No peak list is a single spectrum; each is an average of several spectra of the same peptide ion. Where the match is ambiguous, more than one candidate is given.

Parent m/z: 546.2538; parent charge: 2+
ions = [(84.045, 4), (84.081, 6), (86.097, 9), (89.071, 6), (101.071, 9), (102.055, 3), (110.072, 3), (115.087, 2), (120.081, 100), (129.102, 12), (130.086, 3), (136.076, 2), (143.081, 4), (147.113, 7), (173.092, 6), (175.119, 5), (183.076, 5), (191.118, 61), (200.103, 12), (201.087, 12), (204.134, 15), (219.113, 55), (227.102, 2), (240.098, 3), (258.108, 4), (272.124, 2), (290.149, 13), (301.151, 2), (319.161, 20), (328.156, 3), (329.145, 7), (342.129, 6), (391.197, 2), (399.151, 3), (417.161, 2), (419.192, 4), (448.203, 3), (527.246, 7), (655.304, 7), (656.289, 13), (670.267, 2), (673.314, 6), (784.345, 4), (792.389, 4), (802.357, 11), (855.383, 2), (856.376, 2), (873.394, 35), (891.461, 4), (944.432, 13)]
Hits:
- FAAEQPEN(+0.98)GK [0.99]
PTMs: deamidation on N8 | Formula: C47H70N12O18 | Matched intensity: 91% | Backbone bonds with an ion: 8 of 9 | Protein match: Respiratory nitrate reductase 1 alpha chain (narG, P09152) | Protein positions: 695-704 | Taxon: Escherichia coli
Annotated peaks:
- 147.113: y(1)
- 204.134: y(2)
- 319.161: y(3)
- 448.203: y(4)
- 673.314: y(6)
- 802.357: y(7)
- 873.394: y(8)
- 944.432: y(9)
- 219.113: b(2)
- 290.149: b(3)
- 419.192: b(4)
- 129.102: y(1)-H2O
- 130.086: y(1)-NH3
- 301.151: y(3)-H2O
- 527.246: y(5)-H2O
- 655.304: y(6)-H2O
- 656.289: y(6)-NH3
- 328.156: y(6)-H2O 2+
- 784.345: y(7)-H2O
- 855.383: y(8)-H2O
- 856.376: y(8)-NH3
- 191.118: a(2)
- 391.197: a(4)
- 115.087: internal-AA-CO
- 143.081: internal-AA
- 173.092: internal-AE-CO
- 183.076: internal-AE-H2O
- 201.087: internal-AE
- 227.102: internal-PE
- 240.098: internal-EQ-H2O
- 258.108: internal-EQ
- 272.124: internal-AAE
- 329.145: internal-AEQ
- 342.129: internal-PEN(+0.98)
- 399.151: internal-PEN(+0.98)G
- 84.045: imm E-H2O
- 84.081: imm K-NH3
- 101.071: imm Q
- 102.055: imm E
- 120.081: imm F

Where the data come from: The analysed material came from Escherichia coli. Fragmentation used: HCD.